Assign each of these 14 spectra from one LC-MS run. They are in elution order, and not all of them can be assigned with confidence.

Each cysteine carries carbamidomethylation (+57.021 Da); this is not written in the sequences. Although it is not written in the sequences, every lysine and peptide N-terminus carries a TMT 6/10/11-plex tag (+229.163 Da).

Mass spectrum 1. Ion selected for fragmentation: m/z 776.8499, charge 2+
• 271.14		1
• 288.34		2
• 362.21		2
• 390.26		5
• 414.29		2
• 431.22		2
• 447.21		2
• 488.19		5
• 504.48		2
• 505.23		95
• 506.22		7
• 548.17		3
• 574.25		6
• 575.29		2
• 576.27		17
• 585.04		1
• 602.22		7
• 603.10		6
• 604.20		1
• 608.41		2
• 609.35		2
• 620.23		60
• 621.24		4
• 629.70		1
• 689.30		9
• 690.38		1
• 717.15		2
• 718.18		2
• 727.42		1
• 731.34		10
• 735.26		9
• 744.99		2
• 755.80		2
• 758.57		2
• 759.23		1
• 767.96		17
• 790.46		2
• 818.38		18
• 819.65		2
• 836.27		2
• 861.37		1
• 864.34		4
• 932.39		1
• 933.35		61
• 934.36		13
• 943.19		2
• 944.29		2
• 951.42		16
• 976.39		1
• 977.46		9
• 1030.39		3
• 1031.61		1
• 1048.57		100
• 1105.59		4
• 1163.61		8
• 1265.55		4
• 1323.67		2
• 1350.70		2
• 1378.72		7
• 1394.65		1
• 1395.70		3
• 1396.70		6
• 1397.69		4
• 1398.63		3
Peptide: CGEIEDN[Deamidated]GCIR
Conf.: near certain
Chemical formula: C58[13C]4H102N17[15N]O24S2
Calculated mass: 1551.6860 Da
Error: -0.5 ppm
From protein: Polymer-forming cytoskeletal family protein (PAPYR_5260, A0ABQ8UIC7)
Protein positions: 76-86
Organism: Paratrimastix pyriformis
Precursor neutral mass: 1551.685 Da
Order taken from the database: none
Interpreted peaks: 505.23 = y4, 620.23 = y5, 735.26 = y6, 864.34 = y7, 977.46 = y8, 1163.61 = y10, 390.26 = b1, 447.21 = b2, 576.27 = b3, 689.30 = b4, 818.38 = b5, 933.35 = b6, 1048.57 = b7, 1105.59 = b8, 1265.55 = b9, 1378.72 = b10, 488.19 = y4-NH3, 602.22 = y5-H2O, 718.18 = y6-NH3, 1030.39 = b7-H2O, 362.21 = a1, 548.17 = a3, 767.96 = precursor-H2O(2+), 506.22 = y4 iso1, 621.24 = y5 iso1, 690.38 = b4 iso1, 934.36 = b6 iso1

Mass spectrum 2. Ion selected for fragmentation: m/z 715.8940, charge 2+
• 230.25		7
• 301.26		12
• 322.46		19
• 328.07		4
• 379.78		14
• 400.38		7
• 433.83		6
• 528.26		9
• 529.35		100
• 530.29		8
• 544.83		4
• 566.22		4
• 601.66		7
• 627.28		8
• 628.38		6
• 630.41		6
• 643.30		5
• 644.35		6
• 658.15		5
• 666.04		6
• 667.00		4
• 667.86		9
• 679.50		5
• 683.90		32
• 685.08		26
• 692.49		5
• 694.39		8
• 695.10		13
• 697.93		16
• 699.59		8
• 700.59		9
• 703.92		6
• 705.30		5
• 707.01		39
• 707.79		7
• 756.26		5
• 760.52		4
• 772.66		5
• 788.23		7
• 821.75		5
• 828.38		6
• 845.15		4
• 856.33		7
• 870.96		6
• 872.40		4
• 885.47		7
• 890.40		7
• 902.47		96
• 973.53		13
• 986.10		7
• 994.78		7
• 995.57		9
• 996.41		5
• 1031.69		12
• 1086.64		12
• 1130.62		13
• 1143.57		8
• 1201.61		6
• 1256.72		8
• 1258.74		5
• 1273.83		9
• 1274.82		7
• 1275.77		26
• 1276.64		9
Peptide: AVENSGN[Deamidated]AIGIR
Conf.: likely
Alternatives: AVEN[Deamidated]SGNAIGIR [long shot]
The fragments leave the site open.
Precursor neutral mass: 1429.773 Da
Interpreted peaks for the leading candidate: 644.35 = y6, 902.47 = y9, 1031.69 = y10, 1130.62 = y11, 301.26 = b1, 400.38 = b2, 643.30 = b4, 973.53 = b8, 1086.64 = b9, 1143.57 = b10, 1256.72 = b11, 627.28 = y6-NH3, 529.35 = y5 or b3, 707.01 = precursor-H2O(2+)

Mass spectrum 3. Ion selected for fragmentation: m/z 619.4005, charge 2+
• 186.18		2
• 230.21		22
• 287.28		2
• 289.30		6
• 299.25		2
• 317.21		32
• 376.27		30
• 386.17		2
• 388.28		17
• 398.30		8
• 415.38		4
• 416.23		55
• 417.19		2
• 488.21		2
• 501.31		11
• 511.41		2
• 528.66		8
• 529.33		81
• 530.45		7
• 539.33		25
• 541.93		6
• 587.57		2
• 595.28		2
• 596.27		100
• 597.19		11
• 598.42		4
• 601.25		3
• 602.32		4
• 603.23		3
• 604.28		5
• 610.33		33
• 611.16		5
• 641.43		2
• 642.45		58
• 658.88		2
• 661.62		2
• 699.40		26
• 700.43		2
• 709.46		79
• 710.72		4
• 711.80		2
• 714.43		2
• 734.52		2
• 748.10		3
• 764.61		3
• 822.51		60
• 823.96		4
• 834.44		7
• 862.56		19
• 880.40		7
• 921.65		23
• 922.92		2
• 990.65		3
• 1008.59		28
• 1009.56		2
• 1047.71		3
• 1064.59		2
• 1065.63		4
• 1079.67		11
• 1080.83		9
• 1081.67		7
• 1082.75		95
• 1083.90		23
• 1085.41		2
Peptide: SVILGYK
Conf.: near certain
Chemical formula: C53[13C]8H102N10[15N]2O14
Calculated mass: 1236.7848 Da
Error: +1.4 ppm
From protein: T-complex protein 1 subunit alpha (PAPYR_5916, A0ABQ8UGI0)
Protein positions: 501-507
Organism: Paratrimastix pyriformis
Precursor neutral mass: 1236.786 Da
Peptide ends: one end was not made by the enzyme
Order taken from the database: none
Interpreted peaks: 376.27 = y1, 539.33 = y2, 596.27 = y3, 709.46 = y4, 822.51 = y5, 921.65 = y6, 317.21 = b1, 416.23 = b2, 529.33 = b3, 642.45 = b4, 699.40 = b5, 862.56 = b6, 398.30 = b2-H2O, 511.41 = b3-H2O, 289.30 = a1, 388.28 = a2, 501.31 = a3, 610.33 = precursor-H2O(2+), 417.19 = b2 iso1, 530.45 = b3 iso1, 597.19 = y3 iso1, 700.43 = b5 iso1

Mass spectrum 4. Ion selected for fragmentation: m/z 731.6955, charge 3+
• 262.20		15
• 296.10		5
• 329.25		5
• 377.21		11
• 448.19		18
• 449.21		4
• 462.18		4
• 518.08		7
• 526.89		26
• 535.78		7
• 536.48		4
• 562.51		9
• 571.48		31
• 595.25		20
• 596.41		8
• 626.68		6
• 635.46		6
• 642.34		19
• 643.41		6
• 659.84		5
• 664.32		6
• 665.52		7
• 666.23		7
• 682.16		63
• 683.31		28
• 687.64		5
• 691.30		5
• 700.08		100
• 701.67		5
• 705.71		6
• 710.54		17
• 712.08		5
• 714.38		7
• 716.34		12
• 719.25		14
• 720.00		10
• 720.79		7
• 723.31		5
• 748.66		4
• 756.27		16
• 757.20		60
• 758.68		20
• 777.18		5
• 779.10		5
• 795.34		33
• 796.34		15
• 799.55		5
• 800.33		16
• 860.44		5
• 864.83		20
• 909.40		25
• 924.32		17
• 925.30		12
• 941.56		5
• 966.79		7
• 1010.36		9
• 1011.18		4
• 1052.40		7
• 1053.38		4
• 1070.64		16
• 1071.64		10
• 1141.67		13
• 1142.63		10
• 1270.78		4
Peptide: IWLDPSEAQEISM[Oxidation]AN[Deamidated]SR
Conf.: near certain
Chemical formula: C91[13C]4H150N23[15N]O33S
Calculated mass: 2192.0622 Da
Error: +1.1 ppm
From protein: Ribosomal protein L19 (PAPYR_10548, A0ABQ8U7J0)
Protein positions: 2237-2253
Organism: Paratrimastix pyriformis
Precursor neutral mass: 2192.065 Da
Order taken from the database: I1-L3, P5-S6
Interpreted peaks: 262.20 = y2, 377.21 = y3, 448.19 = y4, 595.25 = y5, 682.16 = y6, 795.34 = y7, 924.32 = y8, 1052.40 = y9, 526.89 = y9(2+), 719.25 = y13(2+), 642.34 = b3, 757.20 = b4, 941.56 = b6, 1070.64 = b7, 1141.67 = b8, 571.48 = b8(2+), 635.46 = b9(2+), 700.08 = b10(2+), 756.27 = b11(2+), 800.33 = b12(2+), 909.40 = b14(2+), 1010.36 = b16(2+), 664.32 = y6-H2O, 562.51 = y10(2+) or b8-H2O(2+), 449.21 = y4 iso1, 596.41 = y5 iso1, 643.41 = b3 iso1, 683.31 = y6 iso1, 796.34 = y7 iso1, 925.30 = y8 iso1, 1053.38 = y9 iso1, 1071.64 = b7 iso1, 1142.63 = b8 iso1

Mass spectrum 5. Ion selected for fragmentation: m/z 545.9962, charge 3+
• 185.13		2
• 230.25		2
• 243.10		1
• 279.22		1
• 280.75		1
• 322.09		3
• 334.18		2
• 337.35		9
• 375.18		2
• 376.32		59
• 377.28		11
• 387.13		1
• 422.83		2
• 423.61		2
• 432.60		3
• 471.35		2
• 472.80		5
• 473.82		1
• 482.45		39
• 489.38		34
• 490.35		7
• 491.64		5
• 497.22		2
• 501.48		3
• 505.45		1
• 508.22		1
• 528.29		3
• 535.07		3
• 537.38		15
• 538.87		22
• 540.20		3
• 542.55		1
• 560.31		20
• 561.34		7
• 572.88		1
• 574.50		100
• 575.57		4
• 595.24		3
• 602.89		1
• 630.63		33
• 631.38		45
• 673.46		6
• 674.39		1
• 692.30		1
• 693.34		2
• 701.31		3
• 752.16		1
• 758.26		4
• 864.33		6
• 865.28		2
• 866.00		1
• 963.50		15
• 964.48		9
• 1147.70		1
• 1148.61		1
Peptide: QN[Deamidated]LDYVLALK
Conf.: likely
Alternatives: Q[Deamidated]NLDYVLALK [long shot]
The fragments leave the site open.
From protein: 40S ribosomal protein S9-2 (PAPYR_5108, A0ABQ8UIJ8)
Protein positions: 88-97
Organism: Paratrimastix pyriformis
Precursor neutral mass: 1634.967 Da
Interpreted peaks for the leading candidate: 376.32 = y1, 489.38 = y2, 560.31 = y3, 673.46 = y4, 337.35 = y4(2+), 701.31 = b4, 864.33 = b5, 432.60 = b5(2+), 963.50 = b6, 482.45 = b6(2+), 538.87 = b7(2+), 574.50 = b8(2+), 630.63 = b9(2+), 423.61 = b5-H2O(2+), 540.20 = precursor-H2O(3+), 377.28 = y1 iso1, 490.35 = y2 iso1, 561.34 = y3 iso1, 674.39 = y4 iso1, 865.28 = b5 iso1, 964.48 = b6 iso1

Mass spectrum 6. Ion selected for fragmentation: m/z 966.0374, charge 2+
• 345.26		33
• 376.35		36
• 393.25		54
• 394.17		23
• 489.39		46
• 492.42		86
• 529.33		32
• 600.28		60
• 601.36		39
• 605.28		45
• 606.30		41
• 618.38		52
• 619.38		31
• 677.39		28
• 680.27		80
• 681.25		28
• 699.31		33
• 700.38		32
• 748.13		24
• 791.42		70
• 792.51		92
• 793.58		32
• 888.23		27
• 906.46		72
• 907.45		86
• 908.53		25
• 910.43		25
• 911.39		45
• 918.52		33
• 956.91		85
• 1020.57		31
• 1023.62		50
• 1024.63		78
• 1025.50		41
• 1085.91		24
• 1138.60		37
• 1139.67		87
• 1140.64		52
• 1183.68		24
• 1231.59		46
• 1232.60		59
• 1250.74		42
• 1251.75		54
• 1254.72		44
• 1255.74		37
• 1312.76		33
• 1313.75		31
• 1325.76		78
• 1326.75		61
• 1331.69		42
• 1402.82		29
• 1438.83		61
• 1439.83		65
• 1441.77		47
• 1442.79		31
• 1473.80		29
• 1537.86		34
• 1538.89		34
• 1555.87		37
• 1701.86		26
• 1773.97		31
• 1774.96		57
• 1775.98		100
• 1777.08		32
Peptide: YVLADDLYEELK picked at isotope +2
Conf.: near certain
Chemical formula: C84[13C]8H143N15[15N]2O27
Calculated mass: 1928.0548 Da
From protein: arginine--tRNA ligase (PAPYR_3916, A0ABQ8UKX4)
Protein positions: 479-490
Organism: Paratrimastix pyriformis
Precursor neutral mass: 1930.060 Da (M+2 peak)
Order taken from the database: A4-D5, Y8-E9
Interpreted peaks: 376.35 = y1, 489.39 = y2, 618.38 = y3, 910.43 = y5, 1023.62 = y6, 1138.60 = y7, 393.25 = b1, 492.42 = b2, 605.28 = b3, 791.42 = b5, 906.46 = b6

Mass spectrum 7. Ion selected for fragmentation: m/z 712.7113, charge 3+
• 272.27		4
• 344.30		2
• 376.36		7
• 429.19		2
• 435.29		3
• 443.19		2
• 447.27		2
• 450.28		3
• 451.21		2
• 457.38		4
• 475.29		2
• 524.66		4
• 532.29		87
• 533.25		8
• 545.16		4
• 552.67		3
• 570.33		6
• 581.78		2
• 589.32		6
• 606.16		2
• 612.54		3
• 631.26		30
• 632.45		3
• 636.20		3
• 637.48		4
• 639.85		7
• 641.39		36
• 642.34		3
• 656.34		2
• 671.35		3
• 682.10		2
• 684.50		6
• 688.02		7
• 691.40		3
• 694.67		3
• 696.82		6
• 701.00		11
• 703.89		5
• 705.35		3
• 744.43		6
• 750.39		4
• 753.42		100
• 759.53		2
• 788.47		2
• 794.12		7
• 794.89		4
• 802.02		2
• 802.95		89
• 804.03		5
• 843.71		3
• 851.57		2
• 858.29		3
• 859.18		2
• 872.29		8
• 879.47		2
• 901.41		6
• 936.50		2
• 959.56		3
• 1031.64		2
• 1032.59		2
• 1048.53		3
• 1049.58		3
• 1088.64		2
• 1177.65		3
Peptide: unknown
Precursor neutral mass: 2135.112 Da

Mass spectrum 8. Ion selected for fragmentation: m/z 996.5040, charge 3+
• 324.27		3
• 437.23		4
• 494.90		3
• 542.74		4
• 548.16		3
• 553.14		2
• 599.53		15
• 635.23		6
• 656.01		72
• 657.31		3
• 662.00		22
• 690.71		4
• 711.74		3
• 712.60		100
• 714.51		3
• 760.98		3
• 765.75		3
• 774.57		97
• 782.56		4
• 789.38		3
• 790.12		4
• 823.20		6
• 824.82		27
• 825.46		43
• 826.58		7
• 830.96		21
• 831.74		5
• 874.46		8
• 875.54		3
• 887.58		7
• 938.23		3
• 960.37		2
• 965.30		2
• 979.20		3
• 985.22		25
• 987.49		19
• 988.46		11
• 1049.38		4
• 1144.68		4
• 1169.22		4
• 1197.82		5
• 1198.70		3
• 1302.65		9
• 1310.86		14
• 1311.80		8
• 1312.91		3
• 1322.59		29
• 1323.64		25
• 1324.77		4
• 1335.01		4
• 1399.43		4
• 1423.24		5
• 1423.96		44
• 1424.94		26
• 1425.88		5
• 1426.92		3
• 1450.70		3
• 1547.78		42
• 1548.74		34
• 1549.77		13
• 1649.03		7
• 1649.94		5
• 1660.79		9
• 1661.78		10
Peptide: LNECGALPLILPGAPTEGDGM[Oxidation]SNMQR picked at isotope +1
Conf.: toss-up
Alternatives: LNECGALPLILPGAPTEGDGMSN[Deamidated]M[Oxidation]QR [long shot]; LNECGALPLILPGAPTEGDGMSNM[Oxidation]Q[Deamidated]R [long shot]
From protein: HECT E3 ubiquitin ligase (PAPYR_11101, A0ABQ8U8Q8)
Protein positions: 3392-3417
Organism: Paratrimastix pyriformis
Precursor neutral mass: 2986.490 Da (M+1 peak)
Interpreted peaks for the leading candidate: 548.16 = y4, 635.23 = y5, 1322.59 = y25(2+), 874.46 = b6, 987.49 = b7, 1197.82 = b9, 599.53 = b9(2+), 1310.86 = b10, 656.01 = b10(2+), 1423.96 = b11, 712.60 = b11(2+), 1649.03 = b14, 825.46 = b14(2+), 875.54 = b6 iso1, 988.46 = b7 iso1, 1198.70 = b9 iso1, 1311.80 = b10 iso1, 1424.94 = b11 iso1, 1649.94 = b14 iso1

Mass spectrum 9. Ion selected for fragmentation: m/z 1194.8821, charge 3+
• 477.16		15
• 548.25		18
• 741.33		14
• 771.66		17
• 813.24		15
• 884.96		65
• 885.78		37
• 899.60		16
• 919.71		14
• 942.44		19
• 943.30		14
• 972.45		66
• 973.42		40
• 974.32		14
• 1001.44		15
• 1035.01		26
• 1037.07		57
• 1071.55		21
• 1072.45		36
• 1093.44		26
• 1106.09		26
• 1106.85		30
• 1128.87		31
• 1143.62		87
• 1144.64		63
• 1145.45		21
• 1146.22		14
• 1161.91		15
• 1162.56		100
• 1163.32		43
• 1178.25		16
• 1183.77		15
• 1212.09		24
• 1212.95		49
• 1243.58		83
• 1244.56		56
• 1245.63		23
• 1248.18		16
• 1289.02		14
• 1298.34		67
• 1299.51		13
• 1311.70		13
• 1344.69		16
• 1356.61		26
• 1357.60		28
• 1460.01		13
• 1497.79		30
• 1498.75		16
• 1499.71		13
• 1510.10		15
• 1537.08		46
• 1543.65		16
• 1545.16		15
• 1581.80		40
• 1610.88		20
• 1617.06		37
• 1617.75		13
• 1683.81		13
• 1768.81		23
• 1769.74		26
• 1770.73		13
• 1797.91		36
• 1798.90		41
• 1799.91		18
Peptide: YQGFM[Oxidation]ESAPASVDANPEWLGDVCYTAAACR picked at isotope +1
Conf.: very likely
Alternatives: YQGFM[Oxidation]ESAPASVDAN[Deamidated]PEWLGDVCYTAAACR [long shot]
Deamidation and a 13C precursor both add about 1 Da.
Chemical formula: C152[13C]4H230N39[15N]O51S3
Calculated mass: 3580.5900 Da
From protein: Narbonolide/10-deoxymethynolide synthase PikA1 (PAPYR_8948, A0ABQ8U9J5)
Protein positions: 12119-12148
Organism: Paratrimastix pyriformis
Precursor neutral mass: 3581.624 Da (M+1 peak)
Order taken from the database: Y1-E6, S7-A8, P9-V12, D13-N15, P16-W18, G20-D21, C23-T25, A27-R30
Interpreted peaks for the leading candidate: 477.16 = y4, 548.25 = y5, 972.45 = y8, 1071.55 = y9, 1243.58 = y11, 1356.61 = y12, 1768.81 = y15, 884.96 = y15(2+), 1035.01 = y18(2+), 1212.09 = y22(2+), 1001.44 = b6, 1610.88 = b13-H2O, 973.42 = y8 iso1, 1244.56 = y11 iso1, 1357.60 = y12 iso1, 1769.74 = y15 iso1

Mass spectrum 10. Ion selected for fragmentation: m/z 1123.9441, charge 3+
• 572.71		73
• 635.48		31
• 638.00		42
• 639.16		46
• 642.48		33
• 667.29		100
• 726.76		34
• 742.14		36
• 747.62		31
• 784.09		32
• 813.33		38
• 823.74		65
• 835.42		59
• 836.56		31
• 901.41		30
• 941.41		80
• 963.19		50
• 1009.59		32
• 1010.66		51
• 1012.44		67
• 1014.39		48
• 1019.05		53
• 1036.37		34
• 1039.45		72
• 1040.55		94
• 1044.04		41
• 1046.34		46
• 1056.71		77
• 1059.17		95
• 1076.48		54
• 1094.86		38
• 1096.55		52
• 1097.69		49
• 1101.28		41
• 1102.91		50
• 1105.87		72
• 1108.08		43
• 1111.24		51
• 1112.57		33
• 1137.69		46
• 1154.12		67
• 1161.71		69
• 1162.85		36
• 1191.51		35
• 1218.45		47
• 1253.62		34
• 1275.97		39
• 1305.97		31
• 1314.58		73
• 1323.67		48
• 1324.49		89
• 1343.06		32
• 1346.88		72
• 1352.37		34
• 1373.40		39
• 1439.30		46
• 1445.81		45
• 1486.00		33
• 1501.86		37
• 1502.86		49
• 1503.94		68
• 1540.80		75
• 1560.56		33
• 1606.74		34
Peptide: AGPLVPAPSAAGGAVNSASLQAVLVQALHSDDR picked at isotope +1
Conf.: very likely
Chemical formula: C143[13C]4H243N42[15N]O47
Calculated mass: 3367.8051 Da
From protein: U3 small nucleolar RNA-associated protein 5 (PAPYR_4432, A0ABQ8UPP3)
Protein positions: 446-478
Organism: Paratrimastix pyriformis
Precursor neutral mass: 3368.810 Da (M+1 peak)
Order taken from the database: A1-V5, P6-A7, P8-A11, G13-A14, N16-Q21, V23-L24, L28-H29, S30-D31, D32-R33
Interpreted peaks: 742.14 = y6, 813.33 = y7, 941.41 = y8, 1040.55 = y9, 1323.67 = y12, 1012.44 = y19(2+), 1076.48 = y21(2+), 667.29 = b5, 835.42 = b7, 1161.71 = b11, 1346.88 = b14, 1445.81 = b15, 1059.17 = b22(2+), 1314.58 = b27(2+), 1439.30 = b29(2+), 1540.80 = b31(2+), 836.56 = b7 iso1, 1162.85 = b11 iso1

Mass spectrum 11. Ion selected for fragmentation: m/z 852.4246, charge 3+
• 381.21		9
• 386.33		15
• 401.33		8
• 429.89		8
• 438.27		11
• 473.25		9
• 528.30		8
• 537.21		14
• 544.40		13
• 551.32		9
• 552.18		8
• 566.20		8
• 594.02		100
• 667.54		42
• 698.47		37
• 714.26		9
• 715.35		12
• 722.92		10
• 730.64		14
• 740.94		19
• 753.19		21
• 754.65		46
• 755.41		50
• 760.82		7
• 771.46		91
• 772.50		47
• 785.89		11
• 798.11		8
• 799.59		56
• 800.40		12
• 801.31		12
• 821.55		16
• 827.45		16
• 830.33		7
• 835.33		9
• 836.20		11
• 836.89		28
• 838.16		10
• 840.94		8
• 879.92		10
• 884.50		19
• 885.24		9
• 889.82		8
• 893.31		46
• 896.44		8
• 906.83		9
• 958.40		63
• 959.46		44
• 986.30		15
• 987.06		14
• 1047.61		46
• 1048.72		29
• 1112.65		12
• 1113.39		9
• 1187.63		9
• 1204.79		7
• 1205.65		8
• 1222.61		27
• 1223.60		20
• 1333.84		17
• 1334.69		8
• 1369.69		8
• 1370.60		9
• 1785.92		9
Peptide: AATAWAGSQLFPQQATMQGTNF
Conf.: very likely
Chemical formula: C111[13C]4H172N29[15N]O34S
Calculated mass: 2554.2477 Da
Error: +1.7 ppm
Precursor neutral mass: 2554.252 Da
Peptide ends: one end was not made by the enzyme
Order taken from the database: A1-T3, S8-L10, P12-A15, T16-M17, T20-F22
Interpreted peaks: 381.21 = y3, 438.27 = y4, 566.20 = y5, 1222.61 = y11, 1369.69 = y12, 473.25 = b3, 544.40 = b4, 730.64 = b5, 401.33 = b6(2+), 429.89 = b7(2+), 594.02 = b10(2+), 1333.84 = b11, 667.54 = b11(2+), 879.92 = b15(2+), 1204.79 = y11-H2O, 1205.65 = y11-NH3, 835.33 = b14-H2O(2+), 1223.60 = y11 iso1, 1334.69 = b11 iso1

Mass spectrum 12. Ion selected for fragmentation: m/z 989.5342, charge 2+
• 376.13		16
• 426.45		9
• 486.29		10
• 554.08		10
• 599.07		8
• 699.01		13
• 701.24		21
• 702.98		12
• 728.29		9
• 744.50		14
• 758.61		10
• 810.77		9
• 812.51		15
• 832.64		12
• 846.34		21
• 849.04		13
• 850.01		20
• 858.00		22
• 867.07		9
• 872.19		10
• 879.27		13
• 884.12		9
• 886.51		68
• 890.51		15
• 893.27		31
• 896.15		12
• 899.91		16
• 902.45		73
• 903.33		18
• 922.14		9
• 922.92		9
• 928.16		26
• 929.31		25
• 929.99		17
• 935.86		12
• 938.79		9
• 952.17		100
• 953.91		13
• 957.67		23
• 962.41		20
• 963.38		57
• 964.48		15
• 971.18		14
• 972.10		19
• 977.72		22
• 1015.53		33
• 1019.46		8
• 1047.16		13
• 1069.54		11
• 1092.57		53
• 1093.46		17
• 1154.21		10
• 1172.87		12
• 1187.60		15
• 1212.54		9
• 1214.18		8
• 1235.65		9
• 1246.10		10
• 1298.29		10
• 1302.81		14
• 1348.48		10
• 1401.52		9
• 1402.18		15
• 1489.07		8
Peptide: GILDYTAEPIVSSDIVG
Conf.: very likely
Chemical formula: C86[13C]4H145N18[15N]O30
Calculated mass: 1977.0509 Da
Error: +1.5 ppm
From protein: Glyceraldehyde-3-phosphate dehydrogenase (GAPDH3, A0SNX1)
Protein positions: 286-302
Organism: Paratrimastix pyriformis
Precursor neutral mass: 1977.054 Da
Peptide ends: one end was not made by the enzyme
Order taken from the database: G1-Y5, T6-A7, P9-I10, V11-G17
Interpreted peaks: 886.51 = y9, 1015.53 = y10, 1187.60 = y12, 963.38 = b7, 1092.57 = b8, 1302.81 = b10, 964.48 = b7 iso1, 1093.46 = b8 iso1

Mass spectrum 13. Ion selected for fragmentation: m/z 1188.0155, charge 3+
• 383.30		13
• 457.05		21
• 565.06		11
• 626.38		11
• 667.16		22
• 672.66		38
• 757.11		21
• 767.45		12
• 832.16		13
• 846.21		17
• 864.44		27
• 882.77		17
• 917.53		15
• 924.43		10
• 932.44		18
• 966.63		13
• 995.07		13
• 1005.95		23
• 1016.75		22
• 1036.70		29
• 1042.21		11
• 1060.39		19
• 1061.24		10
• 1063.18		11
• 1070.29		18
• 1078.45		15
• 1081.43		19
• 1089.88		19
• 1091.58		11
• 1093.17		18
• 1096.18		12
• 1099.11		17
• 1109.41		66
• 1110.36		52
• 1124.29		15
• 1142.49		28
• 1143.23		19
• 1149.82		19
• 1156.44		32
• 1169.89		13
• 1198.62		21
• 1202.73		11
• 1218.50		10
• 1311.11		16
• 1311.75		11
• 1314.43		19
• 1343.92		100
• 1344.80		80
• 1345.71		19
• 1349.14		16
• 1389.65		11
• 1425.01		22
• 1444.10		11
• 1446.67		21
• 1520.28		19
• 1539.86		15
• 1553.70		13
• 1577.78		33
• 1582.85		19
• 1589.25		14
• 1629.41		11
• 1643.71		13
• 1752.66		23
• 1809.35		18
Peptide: VILAMPQCPLAQPAGASALVPPTIAPPSVVPLR picked at isotope +1
Conf.: very likely
Chemical formula: C160[13C]4H275N40[15N]O42S2
Calculated mass: 3560.0189 Da
From protein: Highly reducing polyketide synthase sdnO (PAPYR_8743, A0ABQ8UFG9)
Protein positions: 2408-2440
Organism: Paratrimastix pyriformis
Precursor neutral mass: 3561.025 Da (M+1 peak)
Order taken from the database: V1-A4, M5-C8, P9-Q12, P13-A16, S17-V20, T23-A25, S28-V30, P31-R33
Interpreted peaks: 767.45 = y7, 864.44 = y8, 1149.82 = y11, 1343.92 = y13, 672.66 = y13(2+), 1005.95 = y21(2+), 626.38 = b4, 1142.49 = b8, 924.43 = b16(2+), 1109.41 = b20(2+), 1349.14 = b25(2+), 1446.67 = b27(2+), 1589.25 = b30(2+), 917.53 = y9-H2O, 1096.18 = y23-H2O(2+), 1344.80 = y13 iso1

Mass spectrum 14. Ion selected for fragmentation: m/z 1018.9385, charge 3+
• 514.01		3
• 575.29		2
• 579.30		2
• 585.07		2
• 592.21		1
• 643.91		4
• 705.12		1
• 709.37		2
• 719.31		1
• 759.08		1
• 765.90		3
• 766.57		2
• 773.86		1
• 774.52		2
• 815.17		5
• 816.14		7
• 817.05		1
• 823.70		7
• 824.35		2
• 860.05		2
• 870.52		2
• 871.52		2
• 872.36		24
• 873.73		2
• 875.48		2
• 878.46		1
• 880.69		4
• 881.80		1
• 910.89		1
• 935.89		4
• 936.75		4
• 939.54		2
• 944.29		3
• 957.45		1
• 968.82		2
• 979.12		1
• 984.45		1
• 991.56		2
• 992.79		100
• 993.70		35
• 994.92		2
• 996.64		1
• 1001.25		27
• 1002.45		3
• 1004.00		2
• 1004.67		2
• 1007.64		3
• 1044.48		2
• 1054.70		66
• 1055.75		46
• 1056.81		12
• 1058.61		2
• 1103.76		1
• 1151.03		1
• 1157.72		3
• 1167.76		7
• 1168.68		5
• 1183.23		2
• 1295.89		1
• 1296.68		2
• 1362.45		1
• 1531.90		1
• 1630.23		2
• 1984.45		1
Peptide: FIPAADSLLEM[Oxidation]IVLQLPSPVVAQK picked at isotope +1
Conf.: very likely
Alternatives: FIPAADSLLEM[Oxidation]IVLQ[Deamidated]LPSPVVAQK [long shot]
Deamidation and a 13C precursor both add about 1 Da.
Chemical formula: C136[13C]8H239N29[15N]2O38S
Calculated mass: 3052.7652 Da
Precursor neutral mass: 3053.794 Da (M+1 peak)
Order taken from the database: F1-L8, M11-V13, L14-Q15, P17-S18, P19-K24
Interpreted peaks for the leading candidate: 870.52 = y6, 1054.70 = y8, 1167.76 = y9, 1044.48 = b8, 1157.72 = b9, 643.91 = b10(2+), 823.70 = b13(2+), 944.29 = b15(2+), 1055.75 = y8 iso1, 1168.68 = y9 iso1

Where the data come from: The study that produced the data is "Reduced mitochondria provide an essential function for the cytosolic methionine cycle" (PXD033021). The analysed material came from Paratrimastix pyriformis. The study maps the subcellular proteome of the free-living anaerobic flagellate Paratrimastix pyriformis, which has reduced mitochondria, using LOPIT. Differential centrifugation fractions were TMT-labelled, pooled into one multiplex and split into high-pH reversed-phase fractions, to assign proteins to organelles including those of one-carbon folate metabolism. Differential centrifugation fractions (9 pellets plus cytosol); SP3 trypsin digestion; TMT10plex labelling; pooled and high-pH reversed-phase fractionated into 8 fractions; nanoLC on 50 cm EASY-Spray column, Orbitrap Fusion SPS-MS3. Experimental condition: material: cells; tmt channels: differential centrifugation subcellular fractions (LOPIT). Digest: trypsin. Precursors were fragmented using CID; instrument: Orbitrap Fusion. Expect fragment mass errors of up to 0.5 m/z.